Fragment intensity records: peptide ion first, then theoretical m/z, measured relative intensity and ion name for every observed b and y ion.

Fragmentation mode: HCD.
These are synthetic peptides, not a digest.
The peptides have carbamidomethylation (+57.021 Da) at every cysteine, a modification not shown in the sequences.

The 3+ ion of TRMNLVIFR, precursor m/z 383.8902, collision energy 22
```text
435.271(100) (y3)
616.324(67) (b5)
503.239(30) (b4)
534.340(21) (y4)
322.187(16) (y2)
715.392(8) (b6)
175.119(6) (y1)
308.665(5) (b5^2)
218.139(4) (y3^2)
252.123(2) (b4^2)
267.674(2) (y4^2)
358.200(1) (b6^2)
389.197(1) (b3)
```

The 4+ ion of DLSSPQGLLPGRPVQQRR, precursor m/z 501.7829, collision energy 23
```text
592.671(100) (y16^3)
534.650(61) (y14^3)
563.660(25) (y15^3)
229.118(15) (b2)
547.320(6) (y9^2)
688.915(4) (y12^2)
316.150(3) (b3)
603.863(3) (y10^2)
459.613(2) (y12^3)
587.337(2) (y4)
```

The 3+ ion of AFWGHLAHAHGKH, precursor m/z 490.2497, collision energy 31
```text
156.077(100) (y1)
625.818(43) (y11^2)
532.779(37) (y10^2)
504.268(16) (y9^2)
219.113(10) (b2)
757.385(10) (y7)
478.252(9) (y4)
549.289(8) (y5)
657.336(7) (b12^2)
341.193(6) (y3)
686.348(6) (y6)
870.469(5) (y8)
435.738(4) (y8^2)
275.148(3) (y5^2)
343.678(3) (y6^2)
460.730(3) (b8^2)
699.352(3) (y12^2)
712.357(3) (b6)
783.394(3) (b7)
239.630(2) (y4^2)
284.172(2) (y2)
593.289(2) (b11^2)
599.273(2) (b5)
462.214(1) (b4)
496.248(1) (b9^2)
920.453(1) (b8)
```

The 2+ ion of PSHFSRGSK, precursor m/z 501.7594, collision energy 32
```text
409.717(100) (y7^2)
681.368(96) (y6)
453.233(61) (y8^2)
905.459(44) (y8)
534.299(38) (y5)
818.427(32) (y7)
147.113(11) (y1)
185.092(11) (b2)
322.151(7) (b3)
428.707(5) (b8^2)
291.166(3) (y3)
```

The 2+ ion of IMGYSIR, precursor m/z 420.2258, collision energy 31
```text
595.320(100) (y5)
726.360(57) (y6)
175.119(19) (y1)
245.132(5) (b2)
538.298(5) (y4)
375.235(4) (y3)
288.203(3) (y2)
302.153(1) (b3)
```

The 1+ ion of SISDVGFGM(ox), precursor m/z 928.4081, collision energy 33
```text
223.075(100) (y2)
166.053(36) (y1)
201.123(35) (b2)
403.182(34) (b4)
370.143(32) (y3)
427.165(29) (y4)
526.233(14) (y5)
502.251(6) (b5)
559.272(6) (b6)
288.155(5) (b3)
706.341(3) (b7)
728.292(2) (y7)
```

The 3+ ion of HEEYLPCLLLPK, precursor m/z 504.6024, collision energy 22
```text
420.754(100) (y7^2)
559.215(70) (b4)
840.501(61) (y7)
672.299(51) (b5)
743.448(12) (y6)
244.166(11) (y2)
583.418(11) (y5)
357.250(6) (y3)
470.334(6) (y4)
396.151(5) (b3)
929.382(5) (b7)
267.109(3) (b2)
336.653(3) (b5^2)
521.737(3) (b8^2)
385.179(2) (b6^2)
465.195(2) (b7^2)
578.279(2) (b9^2)
1042.466(2) (b8)
292.213(1) (y5^2)
477.296(1) (y8^2)
1155.550(1) (b9)
```

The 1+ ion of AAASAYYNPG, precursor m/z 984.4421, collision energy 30
```text
173.092(100) (y2)
535.251(68) (b6)
372.188(67) (b5)
287.135(33) (y3)
301.151(28) (b4)
698.314(28) (b7)
```

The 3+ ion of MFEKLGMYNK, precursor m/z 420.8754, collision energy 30
```text
612.281(100) (y5)
725.365(96) (y6)
853.460(55) (y7)
565.289(54) (y9^2)
261.156(43) (y2)
424.219(37) (y3)
147.113(34) (y1)
427.234(28) (y7^2)
555.260(16) (y4)
491.755(15) (y8^2)
982.503(12) (y8)
706.359(6) (b6)
279.116(3) (b2)
```

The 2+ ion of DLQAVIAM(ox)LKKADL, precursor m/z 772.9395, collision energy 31
```text
428.214(100) (b4)
357.177(63) (b3)
527.282(49) (b5)
1018.597(46) (y9)
905.512(38) (y8)
229.118(25) (b2)
707.392(25) (b13^2)
1117.665(25) (y10)
1188.702(24) (y11)
446.261(23) (y4)
658.884(22) (y12^2)
649.879(16) (b12^2)
574.356(15) (y5)
640.366(13) (b6)
834.475(11) (y7)
594.855(9) (y11^2)
687.440(9) (y6)
559.336(8) (y10^2)
711.404(6) (b7)
715.426(6) (y13^2)
247.129(4) (y2)
858.439(4) (b8)
1316.761(4) (y12)
132.102(3) (y1)
453.260(3) (y8^2)
509.802(3) (y9^2)
971.523(3) (b9)
1227.713(3) (b11)
318.166(1) (y3)
```

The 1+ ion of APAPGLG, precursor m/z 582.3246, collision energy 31
```text
343.198(100) (y4)
169.097(9) (b2)
414.235(9) (y5)
189.123(6) (y2)
246.145(6) (y3)
507.293(6) (b6)
240.134(5) (b3)
394.208(4) (b5)
511.287(3) (y6)
```

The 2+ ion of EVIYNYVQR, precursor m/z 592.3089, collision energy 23
```text
842.416(100) (y6)
679.352(65) (y5)
955.500(59) (y7)
229.118(45) (b2)
478.253(32) (y7^2)
565.309(29) (y4)
342.202(19) (b3)
402.246(19) (y3)
421.711(16) (y6^2)
303.178(13) (y2)
175.119(9) (y1)
505.266(3) (b4)
527.788(2) (y8^2)
619.309(2) (b5)
782.372(2) (b6)
```